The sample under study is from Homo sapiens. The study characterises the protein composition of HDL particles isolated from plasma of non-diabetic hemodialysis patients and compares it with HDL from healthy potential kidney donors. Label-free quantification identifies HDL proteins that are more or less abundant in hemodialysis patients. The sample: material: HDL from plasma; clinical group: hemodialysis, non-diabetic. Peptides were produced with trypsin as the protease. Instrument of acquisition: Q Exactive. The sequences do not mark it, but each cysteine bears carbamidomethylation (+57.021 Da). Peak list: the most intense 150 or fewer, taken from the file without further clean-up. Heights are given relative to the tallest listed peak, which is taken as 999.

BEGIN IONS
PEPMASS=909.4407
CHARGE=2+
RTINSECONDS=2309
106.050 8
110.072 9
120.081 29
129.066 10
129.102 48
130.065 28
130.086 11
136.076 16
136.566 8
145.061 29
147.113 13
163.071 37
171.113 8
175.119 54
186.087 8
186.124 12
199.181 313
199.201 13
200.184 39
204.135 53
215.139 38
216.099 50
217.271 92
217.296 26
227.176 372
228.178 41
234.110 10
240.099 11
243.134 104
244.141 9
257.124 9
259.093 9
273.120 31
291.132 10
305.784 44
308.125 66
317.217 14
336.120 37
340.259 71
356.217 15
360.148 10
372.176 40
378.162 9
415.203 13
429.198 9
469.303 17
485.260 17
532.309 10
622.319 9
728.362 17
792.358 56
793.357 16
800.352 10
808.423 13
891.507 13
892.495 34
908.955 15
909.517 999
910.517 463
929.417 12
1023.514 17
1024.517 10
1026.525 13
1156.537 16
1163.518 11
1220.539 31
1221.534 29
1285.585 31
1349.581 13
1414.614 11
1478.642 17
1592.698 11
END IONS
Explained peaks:
mz,ion
106.050,y1
110.072,immonium H
120.081,immonium F
129.066,int GA
145.061,y2-H2O
163.071,y2
171.113,int LG
186.087,int GAG
199.181,a2
200.184,a2 13C
215.139,int LE-CO
216.099,y3-H2O
227.176,b2
228.178,b2 13C
234.110,y3
243.134,int LE
259.093,int EE
273.120,y4-H2O
291.132,y4
340.259,b3
356.217,int LLE
360.148,y5-H2O
372.176,int LEE
378.162,y5
415.203,int PLGM[+15.9949]
429.198,int LEEG
469.303,b4
485.260,int LLEE
728.362,y9-CH4SO
792.358,y9
793.357,y9 13C
929.417,y10
1026.525,b9
1156.537,y13-CH4SO
1163.518,y12
1220.539,y13
1221.534,y13 13C
1285.585,y14-CH4SO
1349.581,y14
Best candidate: LLLEEGSFHPLGM[+15.9949]SGAGS
P(correct): 99%
Mods: oxidation on M13
Calculated mass: 1816.8666 Da
Intensity explained: 42%
Backbone bonds with an ion: 12 of 17
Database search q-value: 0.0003
Source protein: Indian hedgehog protein (IHH, Q14623)
Organism: Homo sapiens
Neutral mass: 1816.867 Da